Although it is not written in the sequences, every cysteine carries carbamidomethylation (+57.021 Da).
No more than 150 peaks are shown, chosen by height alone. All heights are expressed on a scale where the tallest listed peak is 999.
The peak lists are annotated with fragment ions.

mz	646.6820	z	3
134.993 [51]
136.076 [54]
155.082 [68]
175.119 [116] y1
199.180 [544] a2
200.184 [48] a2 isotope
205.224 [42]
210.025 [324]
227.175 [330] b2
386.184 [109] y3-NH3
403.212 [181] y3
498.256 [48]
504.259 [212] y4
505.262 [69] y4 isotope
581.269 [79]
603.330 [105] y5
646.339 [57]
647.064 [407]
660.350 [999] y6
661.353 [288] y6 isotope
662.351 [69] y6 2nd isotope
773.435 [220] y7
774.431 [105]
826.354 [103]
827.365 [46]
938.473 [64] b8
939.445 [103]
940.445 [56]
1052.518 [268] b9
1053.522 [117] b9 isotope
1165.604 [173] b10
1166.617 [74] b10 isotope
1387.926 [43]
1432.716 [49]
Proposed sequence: IIITDHNMNLLGVTPMR
Match confidence: confident, 99%
Molecular formula: C84H144N24O24S2; Calculated monoisotopic mass: 1937.0227 Da; Error: +0.8 ppm; Backbone bonds with an ion: 9 of 16; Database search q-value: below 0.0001; Taxon: Leishmania tarentolae; Measured neutral mass: 1937.024 Da

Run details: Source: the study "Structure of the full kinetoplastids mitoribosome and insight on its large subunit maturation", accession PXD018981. The study's record names Leishmania tarentolae and Trypanosoma cruzi cruzi. Digestion of the proteins employed trypsin. The instrument was Q Exactive.